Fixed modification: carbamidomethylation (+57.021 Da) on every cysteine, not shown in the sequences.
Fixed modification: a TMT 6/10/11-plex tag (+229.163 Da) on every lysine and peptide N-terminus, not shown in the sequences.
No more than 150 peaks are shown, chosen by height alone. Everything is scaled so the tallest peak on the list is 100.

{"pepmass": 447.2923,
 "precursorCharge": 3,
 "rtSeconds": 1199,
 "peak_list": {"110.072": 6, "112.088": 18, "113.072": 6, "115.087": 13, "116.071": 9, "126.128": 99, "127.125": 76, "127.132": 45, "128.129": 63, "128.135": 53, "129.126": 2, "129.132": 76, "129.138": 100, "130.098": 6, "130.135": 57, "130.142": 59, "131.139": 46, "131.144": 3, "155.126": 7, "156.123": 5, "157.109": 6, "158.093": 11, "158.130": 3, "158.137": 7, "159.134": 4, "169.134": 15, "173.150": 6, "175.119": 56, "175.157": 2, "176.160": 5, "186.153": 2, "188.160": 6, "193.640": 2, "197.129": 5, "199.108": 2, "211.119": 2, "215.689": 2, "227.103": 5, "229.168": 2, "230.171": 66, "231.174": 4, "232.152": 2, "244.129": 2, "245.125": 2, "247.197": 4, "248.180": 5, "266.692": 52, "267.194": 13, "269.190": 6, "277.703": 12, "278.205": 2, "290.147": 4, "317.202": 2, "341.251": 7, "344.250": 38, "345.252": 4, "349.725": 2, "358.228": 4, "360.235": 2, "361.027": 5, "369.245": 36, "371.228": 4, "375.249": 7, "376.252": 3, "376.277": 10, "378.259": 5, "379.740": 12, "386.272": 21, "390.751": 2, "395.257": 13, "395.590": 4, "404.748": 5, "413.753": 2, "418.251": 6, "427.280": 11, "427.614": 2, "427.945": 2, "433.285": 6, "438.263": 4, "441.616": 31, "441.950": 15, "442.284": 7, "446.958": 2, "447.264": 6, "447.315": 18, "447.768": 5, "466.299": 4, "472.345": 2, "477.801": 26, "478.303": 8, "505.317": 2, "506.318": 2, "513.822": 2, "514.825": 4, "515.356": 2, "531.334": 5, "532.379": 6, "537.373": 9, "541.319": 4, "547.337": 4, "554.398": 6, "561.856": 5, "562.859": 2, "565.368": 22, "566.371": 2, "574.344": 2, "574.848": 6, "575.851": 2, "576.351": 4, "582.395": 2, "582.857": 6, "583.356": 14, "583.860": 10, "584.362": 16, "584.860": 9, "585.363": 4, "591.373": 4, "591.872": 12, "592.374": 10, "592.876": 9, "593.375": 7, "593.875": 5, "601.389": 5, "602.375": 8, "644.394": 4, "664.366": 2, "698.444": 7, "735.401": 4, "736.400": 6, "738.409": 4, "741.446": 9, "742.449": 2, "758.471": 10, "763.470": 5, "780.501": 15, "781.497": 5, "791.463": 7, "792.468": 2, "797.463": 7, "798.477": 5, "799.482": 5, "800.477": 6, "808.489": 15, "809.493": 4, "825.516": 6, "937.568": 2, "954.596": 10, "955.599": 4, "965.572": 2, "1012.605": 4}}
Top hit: RPVPEKR - 0.70; none of these - 0.30
Peak identities: 175.119: y1; 532.379: y2; 266.692: y2++; 758.471: y4; 379.740: y4++; 954.596: y6; 477.801: y6++; 386.272: b1; 193.640: b1++; 582.395: b3; 808.489: b5; 404.748: b5++; 157.109: y1-H2O; 158.093: y1-NH3; 515.356: y2-NH3; 644.394: y3-NH3; 741.446: y4-NH3; 371.228: y4-NH3++; 937.568: y6-NH3; 466.299: b2-NH3; 565.368: b3-NH3; 791.463: b5-NH3; 554.398: a3; 441.616: precursor-NH3+++; 584.362: PEK internal; 112.088: imm R-NH3; 230.171: whole tag; 126.128: tag reporter; 127.125: tag reporter; 127.132: tag reporter; 128.129: tag reporter; 128.135: tag reporter; 129.126: tag reporter; 129.132: tag reporter; 129.138: tag reporter; 130.135: tag reporter; 130.142: tag reporter; 131.139: tag reporter; 131.144: tag reporter; 231.174: whole tag isotope; 267.194: y2++ isotope; 441.950: precursor-NH3+++ isotope; 442.284: precursor-NH3+++ 2nd isotope; 478.303: y6++ isotope; 566.371: b3-NH3 isotope; 585.363: PEK internal isotope; 742.449: y4-NH3 isotope; 792.468: b5-NH3 isotope; 809.493: b5 isotope; 955.599: y6 isotope

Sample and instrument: Taxon: Mus musculus. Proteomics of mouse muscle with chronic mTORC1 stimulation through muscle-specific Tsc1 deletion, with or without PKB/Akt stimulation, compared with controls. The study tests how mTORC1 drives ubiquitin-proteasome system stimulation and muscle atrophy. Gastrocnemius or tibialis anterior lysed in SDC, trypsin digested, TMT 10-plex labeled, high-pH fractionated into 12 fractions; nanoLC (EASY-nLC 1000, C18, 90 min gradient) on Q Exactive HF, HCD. The sample was digested using trypsin. Instrument: Q Exactive HF.